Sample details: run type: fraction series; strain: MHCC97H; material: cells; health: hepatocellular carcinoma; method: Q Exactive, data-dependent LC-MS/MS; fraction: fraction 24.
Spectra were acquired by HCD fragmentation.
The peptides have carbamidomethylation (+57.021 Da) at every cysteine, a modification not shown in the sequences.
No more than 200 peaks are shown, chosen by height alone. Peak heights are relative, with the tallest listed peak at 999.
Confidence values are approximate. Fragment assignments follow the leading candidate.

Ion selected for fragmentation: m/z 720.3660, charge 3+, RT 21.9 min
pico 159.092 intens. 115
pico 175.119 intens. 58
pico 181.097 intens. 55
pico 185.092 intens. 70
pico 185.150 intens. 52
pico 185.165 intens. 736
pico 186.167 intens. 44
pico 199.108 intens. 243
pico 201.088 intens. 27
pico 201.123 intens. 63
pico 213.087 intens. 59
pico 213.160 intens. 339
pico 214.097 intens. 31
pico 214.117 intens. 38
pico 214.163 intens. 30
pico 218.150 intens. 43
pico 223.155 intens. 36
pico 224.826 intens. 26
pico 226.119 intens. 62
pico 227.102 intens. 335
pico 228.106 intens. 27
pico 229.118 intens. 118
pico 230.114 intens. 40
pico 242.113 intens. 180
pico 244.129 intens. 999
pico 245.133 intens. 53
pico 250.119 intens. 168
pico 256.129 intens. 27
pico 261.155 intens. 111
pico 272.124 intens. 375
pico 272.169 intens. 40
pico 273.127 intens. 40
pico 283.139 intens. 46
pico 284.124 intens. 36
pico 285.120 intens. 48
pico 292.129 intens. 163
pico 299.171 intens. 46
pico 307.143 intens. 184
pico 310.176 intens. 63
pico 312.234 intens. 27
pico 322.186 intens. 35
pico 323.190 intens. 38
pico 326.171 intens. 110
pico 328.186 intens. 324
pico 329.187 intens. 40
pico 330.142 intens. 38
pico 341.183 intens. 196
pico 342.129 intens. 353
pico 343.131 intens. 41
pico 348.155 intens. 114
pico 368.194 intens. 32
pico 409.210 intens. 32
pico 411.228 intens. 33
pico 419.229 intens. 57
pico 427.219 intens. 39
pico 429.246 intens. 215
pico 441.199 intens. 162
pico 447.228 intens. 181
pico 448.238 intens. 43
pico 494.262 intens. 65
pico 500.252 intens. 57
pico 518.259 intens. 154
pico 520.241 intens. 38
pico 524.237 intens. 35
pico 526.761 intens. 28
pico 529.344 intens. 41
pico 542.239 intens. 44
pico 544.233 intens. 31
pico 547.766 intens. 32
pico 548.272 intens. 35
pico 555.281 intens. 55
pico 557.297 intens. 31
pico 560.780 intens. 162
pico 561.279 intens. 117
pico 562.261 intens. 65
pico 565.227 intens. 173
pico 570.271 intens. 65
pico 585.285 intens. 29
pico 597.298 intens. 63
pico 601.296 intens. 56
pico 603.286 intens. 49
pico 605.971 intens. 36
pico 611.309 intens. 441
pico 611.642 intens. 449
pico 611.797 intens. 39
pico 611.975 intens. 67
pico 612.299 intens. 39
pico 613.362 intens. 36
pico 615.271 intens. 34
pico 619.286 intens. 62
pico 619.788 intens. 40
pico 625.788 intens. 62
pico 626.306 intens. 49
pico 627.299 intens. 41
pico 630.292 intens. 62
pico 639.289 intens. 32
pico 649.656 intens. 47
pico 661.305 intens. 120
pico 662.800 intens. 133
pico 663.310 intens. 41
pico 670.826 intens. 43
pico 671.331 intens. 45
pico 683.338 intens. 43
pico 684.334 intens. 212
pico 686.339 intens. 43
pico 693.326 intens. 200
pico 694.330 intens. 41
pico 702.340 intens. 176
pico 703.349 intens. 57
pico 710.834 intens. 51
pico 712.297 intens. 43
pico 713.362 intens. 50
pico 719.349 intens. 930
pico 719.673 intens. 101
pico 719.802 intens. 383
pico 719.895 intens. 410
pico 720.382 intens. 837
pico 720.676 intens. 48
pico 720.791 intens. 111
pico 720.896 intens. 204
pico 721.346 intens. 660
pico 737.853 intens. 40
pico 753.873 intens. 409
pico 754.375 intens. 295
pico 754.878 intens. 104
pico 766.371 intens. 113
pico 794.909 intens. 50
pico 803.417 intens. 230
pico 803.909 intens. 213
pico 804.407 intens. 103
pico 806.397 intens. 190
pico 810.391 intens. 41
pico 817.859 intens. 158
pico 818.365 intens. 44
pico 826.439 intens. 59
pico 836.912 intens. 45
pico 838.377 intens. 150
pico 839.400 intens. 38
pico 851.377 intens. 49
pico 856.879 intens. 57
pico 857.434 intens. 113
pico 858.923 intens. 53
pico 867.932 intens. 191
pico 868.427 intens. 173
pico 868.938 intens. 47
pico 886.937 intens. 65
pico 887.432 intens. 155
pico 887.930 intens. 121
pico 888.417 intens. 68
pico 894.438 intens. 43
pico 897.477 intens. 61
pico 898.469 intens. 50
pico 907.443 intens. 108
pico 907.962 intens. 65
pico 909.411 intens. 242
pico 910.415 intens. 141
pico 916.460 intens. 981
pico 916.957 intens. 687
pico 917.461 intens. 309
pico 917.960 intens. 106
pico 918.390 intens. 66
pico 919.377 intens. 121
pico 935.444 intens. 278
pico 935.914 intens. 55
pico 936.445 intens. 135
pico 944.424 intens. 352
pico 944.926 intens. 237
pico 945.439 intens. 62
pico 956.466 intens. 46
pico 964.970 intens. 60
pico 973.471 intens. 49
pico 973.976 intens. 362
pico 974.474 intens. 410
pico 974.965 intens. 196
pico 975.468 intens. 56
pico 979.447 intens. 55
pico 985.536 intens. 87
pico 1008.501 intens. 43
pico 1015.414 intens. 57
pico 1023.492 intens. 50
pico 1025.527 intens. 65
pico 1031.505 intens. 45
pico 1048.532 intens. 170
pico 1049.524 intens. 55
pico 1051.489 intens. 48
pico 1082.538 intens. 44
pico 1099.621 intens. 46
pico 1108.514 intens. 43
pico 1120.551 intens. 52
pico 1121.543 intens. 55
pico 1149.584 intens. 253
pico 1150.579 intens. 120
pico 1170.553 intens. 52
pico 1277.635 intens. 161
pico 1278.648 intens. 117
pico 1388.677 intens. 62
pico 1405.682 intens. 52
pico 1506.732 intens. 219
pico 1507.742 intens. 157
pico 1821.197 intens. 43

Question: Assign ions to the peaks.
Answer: y2 at 307.143, y4 at 565.227, y5 at 693.326, y6 at 806.397, y7 at 935.444, y8 at 1048.532, y9 at 1149.584, y10 at 1277.635, y11 at 1405.682, y12 at 1506.732, y12^2 at 753.873, y13^2 at 803.417, y14^2 at 867.932, y15^2 at 916.460, y15^3 at 611.309, y16^2 at 973.976, b2 at 213.160, b3 at 328.186, y8-17 at 1031.505, y11-17 at 1388.677, y13-17^2 at 794.909, y14-18^2 at 858.923, y15-18^2 at 907.443, y15-17^2 at 907.962, y16-18^2 at 964.970, b3-18 at 310.176, a2 at 185.165, int(LDP) at 326.171, int(DPE) at 342.129, int(PEVT) at 427.219, int(DPEV) at 441.199, int(PEVTQQ) at 683.338, a2 M+1 at 186.167, b2 M+1 at 214.163, b3 M+1 at 329.187, int(DPE) M+1 at 343.131, y15^3 M+1 at 611.642, y15^3 M+2 at 611.975, y5 M+1 at 694.330, y12^2 M+1 at 754.375, y12^2 M+2 at 754.878, y14^2 M+1 at 868.427, y15^2 M+1 at 916.957, y15^2 M+2 at 917.461, y15^2 M+3 at 917.960, y7 M+1 at 936.445, y16^2 M+1 at 974.474, y9 M+1 at 1150.579, y10 M+1 at 1278.648, y12 M+1 at 1507.742

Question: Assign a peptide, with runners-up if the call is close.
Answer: VLDPEVTQQTIELKEECK - firm